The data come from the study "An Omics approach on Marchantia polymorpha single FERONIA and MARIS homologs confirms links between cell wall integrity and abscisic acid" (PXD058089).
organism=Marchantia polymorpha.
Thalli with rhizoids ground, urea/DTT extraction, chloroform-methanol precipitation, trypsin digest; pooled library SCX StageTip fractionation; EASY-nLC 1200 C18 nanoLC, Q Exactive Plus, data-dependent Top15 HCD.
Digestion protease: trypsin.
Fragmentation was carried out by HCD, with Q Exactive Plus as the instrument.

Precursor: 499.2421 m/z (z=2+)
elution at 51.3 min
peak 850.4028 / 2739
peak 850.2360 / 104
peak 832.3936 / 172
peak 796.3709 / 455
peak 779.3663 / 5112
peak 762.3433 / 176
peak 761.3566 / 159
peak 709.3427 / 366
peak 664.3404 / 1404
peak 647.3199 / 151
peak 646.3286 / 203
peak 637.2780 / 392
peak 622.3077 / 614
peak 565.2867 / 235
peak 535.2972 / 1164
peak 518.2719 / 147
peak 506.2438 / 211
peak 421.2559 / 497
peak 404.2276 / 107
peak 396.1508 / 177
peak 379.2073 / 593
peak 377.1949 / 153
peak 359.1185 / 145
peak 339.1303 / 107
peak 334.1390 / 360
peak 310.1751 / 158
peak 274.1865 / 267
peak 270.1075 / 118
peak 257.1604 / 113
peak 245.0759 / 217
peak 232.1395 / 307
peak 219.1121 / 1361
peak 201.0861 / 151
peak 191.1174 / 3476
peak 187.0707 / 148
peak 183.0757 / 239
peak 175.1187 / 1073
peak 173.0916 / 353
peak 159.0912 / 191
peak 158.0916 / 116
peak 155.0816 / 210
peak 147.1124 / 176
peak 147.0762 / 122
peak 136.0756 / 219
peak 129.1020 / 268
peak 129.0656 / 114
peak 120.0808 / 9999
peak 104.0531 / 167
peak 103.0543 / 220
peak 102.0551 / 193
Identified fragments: 175.12 (y1 +R), 274.19 (y2 +V), 421.26 (y3 +F), 535.30 (y4 +N), 664.34 (y5 +E), 779.37 (y6 +D), 850.40 (y7 +A), 219.11 (b2 +FA), 334.14 (b3 +D), 158.09 (y1-NH3), 257.16 (y2-NH3), 404.23 (y3-NH3), 518.27 (y4-NH3), 646.33 (y5-H2O), 761.36 (y6-H2O), 762.34 (y6-NH3), 832.39 (y7-H2O), 191.12 (a2), 187.07 (int AD), 245.08 (int DE), 359.12 (int DEN), 102.06 (Imm-E), 120.08 (Imm-F)
Likeliest peptide: FADENFVR - 0.99
Explained intensity: 82%; Cleavages seen: 7 of 7; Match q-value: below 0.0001; Protein: Peptidyl-prolyl cis-trans isomerase (AXG93_3932s1030, A0A176VHH1); Position in protein: 93-100; Protein's organism: Marchantia polymorpha